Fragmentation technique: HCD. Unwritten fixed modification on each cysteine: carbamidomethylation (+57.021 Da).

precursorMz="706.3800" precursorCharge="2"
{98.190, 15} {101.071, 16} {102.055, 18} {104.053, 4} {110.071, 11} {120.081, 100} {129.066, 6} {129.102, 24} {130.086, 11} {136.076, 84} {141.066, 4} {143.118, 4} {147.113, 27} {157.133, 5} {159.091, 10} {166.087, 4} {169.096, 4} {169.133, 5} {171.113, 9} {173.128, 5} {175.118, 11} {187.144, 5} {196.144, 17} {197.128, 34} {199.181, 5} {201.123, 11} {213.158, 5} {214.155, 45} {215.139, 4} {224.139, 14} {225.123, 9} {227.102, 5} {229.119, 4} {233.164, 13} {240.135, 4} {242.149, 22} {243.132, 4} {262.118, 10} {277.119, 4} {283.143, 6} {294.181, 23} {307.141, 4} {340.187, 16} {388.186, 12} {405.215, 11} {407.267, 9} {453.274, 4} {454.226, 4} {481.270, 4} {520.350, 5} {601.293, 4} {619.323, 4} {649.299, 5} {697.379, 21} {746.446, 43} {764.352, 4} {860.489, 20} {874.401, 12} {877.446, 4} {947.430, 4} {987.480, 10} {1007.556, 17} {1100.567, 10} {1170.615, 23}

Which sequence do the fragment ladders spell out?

Taking the precursor at m/z 706.3800 with its charge of 2+, we get a neutral mass of 1410.745 Da.

y ladder, starting at 19.018 for water plus a proton, read from the C-terminus:
y1 147.113: +128.095 = K
y2 294.181: +147.068 = F
y3 407.267: +113.086 = L/I
y4 520.350: +113.083 = L/I
y6 746.446: +226.096 = a gap that may be E + P (this step gives no order)
y7 860.489: +114.043 = N
y8 1007.556: +147.067 = F
y9 1170.615: +163.059 = Y
What remains between the final y ion and the whole peptide (MH+)? 241.14 = a gap that may be L/I + Q (this step gives no order)

b series, reading in from the N-terminus, initial value a proton (1.007):
b2 242.149: +241.142 = a gap that may be L/I + Q (this step gives no order)
b3 405.215: +163.066 = Y

The steps fix <gap 241.142>YFN<gap 226.096>LLFK, where a mass stands for residues that they leave open. Leu and Ile weigh the same, so both are written L.

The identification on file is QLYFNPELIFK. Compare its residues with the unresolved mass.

QL accounts for the 241.142 gap (calc. 241.143).
PE accounts for the 226.096 gap (calc. 226.095).
Peptide mass: 1410.755 Da (calculated).

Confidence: very likely
Matched peaks:
a1: 101.07
immonium E: 102.06
immonium F: 120.08
y1-H2O: 129.10
y1-NH3: 130.09
immonium Y: 136.08
y1: 147.11
a2: 214.16
EL-CO internal: 215.14
b2-H2O: 224.14
b2-NH3: 225.12
PE internal: 227.10
b2: 242.15
EL internal: 243.13
FN internal: 262.12
y2: 294.18
PEL internal: 340.19
b3-NH3: 388.19
b3: 405.22
y3: 407.27
PELI internal: 453.27
y4: 520.35
b5-NH3: 649.30
parent-H2O++: 697.38
y6: 746.45
y7: 860.49
b7-H2O: 874.40
b8-H2O: 987.48
y8: 1007.56
b9-H2O: 1100.57
y9: 1170.62